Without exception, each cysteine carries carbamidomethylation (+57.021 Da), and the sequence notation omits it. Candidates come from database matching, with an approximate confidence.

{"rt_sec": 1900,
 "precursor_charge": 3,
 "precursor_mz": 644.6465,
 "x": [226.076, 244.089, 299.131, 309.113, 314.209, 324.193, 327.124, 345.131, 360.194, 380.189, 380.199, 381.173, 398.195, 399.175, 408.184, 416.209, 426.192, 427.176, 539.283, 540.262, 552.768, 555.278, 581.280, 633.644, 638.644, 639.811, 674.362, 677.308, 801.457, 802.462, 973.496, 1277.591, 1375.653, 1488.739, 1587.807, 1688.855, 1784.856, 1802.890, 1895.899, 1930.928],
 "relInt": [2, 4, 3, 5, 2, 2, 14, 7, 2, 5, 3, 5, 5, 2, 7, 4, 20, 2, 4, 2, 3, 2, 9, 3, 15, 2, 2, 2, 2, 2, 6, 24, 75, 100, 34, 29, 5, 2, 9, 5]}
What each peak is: no assignments
Assignment: none found

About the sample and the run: Digested with trypsin.